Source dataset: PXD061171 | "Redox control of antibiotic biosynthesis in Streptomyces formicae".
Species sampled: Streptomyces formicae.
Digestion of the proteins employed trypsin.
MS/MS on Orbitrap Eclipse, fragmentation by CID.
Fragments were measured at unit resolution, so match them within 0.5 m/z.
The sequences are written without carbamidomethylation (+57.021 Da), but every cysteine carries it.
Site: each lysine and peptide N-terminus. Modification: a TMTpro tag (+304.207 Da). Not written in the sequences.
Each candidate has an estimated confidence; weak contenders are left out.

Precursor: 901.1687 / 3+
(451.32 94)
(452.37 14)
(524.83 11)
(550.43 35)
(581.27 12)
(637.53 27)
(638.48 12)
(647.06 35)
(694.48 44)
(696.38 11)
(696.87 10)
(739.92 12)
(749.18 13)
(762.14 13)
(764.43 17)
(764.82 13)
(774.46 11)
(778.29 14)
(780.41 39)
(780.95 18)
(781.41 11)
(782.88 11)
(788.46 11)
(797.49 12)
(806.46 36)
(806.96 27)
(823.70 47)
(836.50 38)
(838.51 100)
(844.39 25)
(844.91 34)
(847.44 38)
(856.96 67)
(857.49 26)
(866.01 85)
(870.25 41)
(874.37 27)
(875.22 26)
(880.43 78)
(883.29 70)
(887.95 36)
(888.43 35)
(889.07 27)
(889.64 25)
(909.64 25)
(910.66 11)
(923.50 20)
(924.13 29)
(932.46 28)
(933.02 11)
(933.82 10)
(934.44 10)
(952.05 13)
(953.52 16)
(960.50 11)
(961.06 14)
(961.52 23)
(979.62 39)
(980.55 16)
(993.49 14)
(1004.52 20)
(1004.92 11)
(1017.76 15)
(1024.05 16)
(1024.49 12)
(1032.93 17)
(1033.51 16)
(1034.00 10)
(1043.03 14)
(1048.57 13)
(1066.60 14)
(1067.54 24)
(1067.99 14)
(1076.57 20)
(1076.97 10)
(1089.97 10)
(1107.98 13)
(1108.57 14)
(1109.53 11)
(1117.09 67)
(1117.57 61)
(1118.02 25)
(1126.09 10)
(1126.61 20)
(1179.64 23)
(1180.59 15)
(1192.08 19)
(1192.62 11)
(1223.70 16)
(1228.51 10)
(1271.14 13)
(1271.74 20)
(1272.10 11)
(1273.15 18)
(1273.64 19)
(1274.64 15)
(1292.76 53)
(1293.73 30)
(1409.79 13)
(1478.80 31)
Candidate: ELFGEVSLLN(deam)AGGTVAGSGSVK
Probability: 0.90
Mods: deamidation on N10; Molecular formula: C107[13C]14H199N25[15N]4O39; Monoisotopic mass: 2700.4831 Da; Intensity explained: 39%; Cleavages seen: 14 of 21; From protein: Outer membrane stress sensor protease DegS (KY5_2774, A0A291Q840)
Peak identities:
- y6+, 838.51
- y1+, 451.32
- b5+, 880.43
- b21-H2O++, 1117.09
- b9+, 1292.76
- y4+, 694.48
- b6+, 979.62
- b14++, 847.44
- b15-H2O++, 887.95
- y2+, 550.43
- b11+, 1478.80
- b9+ M+1, 1293.73
- b16++, 932.46
- y3+, 637.53
- y7+, 909.64
- b8+, 1179.64
- b20++, 1076.57
- y19++ or b18++, 1004.52
- y5-NH3+, 764.43
- b6+ M+1, 980.55
- y11+, 1223.70
- b8+ M+1, 1180.59
- y1+ M+1, 452.37
- b7+, 1066.60
- b17++, 961.06
- y13+, 1409.79
- y14++, 762.14
- b7-H2O+, 1048.57
- b11++, 739.92
- y3+ M+1, 638.48
- y7+ M+1, 910.66